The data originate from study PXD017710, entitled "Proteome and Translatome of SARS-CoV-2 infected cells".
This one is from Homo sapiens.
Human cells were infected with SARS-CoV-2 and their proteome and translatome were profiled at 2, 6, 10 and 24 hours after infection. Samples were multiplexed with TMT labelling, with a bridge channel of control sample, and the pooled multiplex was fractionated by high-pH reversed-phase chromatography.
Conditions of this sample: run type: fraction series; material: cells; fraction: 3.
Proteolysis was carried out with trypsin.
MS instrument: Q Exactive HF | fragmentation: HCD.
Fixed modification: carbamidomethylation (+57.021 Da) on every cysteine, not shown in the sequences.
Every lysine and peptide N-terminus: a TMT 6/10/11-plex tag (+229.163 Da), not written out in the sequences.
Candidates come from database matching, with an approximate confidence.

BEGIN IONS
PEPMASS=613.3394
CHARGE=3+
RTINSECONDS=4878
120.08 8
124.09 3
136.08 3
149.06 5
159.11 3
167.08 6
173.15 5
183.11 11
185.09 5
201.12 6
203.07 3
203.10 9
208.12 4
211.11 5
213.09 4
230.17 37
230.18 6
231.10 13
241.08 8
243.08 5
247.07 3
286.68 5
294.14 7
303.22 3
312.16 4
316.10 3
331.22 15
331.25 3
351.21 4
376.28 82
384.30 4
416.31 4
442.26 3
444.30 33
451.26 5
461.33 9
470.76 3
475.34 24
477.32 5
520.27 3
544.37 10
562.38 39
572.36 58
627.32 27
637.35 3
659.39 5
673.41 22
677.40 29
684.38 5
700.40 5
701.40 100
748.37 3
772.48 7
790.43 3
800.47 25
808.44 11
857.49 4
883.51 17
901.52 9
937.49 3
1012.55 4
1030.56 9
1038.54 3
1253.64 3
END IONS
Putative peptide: TLQEVTEMDSVK
Estimated probability: 0.99
Formula: C73[13C]8H138N16[15N]2O27S | Mass error: +3.0 ppm | Matched intensity: 78% | Bond coverage: 11 of 11 | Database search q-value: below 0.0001 | Protein match: Epiplakin (EPPK1, P58107) | Neutral mass: 1836.996 Da
Assignments:
- b4, 701.40
- y1, 376.28
- b3, 572.36
- y3, 562.38
- intact tag, 230.17
- b2, 444.30
- y4, 677.40
- b5, 800.47
- y2, 475.34
- a4, 673.41
- b6-H2O, 883.51
- b1, 331.22
- TE internal, 231.10
- y5, 808.44
- VT-H2O internal, 183.11
- a3, 544.37
- b7, 1030.56
- TE-CO internal, 203.10
- b6, 901.52
- a5, 772.48
- VT internal, 201.12
- y4-H2O, 659.39
- b4-NH3, 684.38
- b7-H2O, 1012.55
- a2, 416.31
- TE-H2O internal, 213.09
- y7, 1038.54
- a1, 303.22
- y6, 937.49
- MD internal, 247.07
- DS internal, 203.07
- y5-H2O, 790.43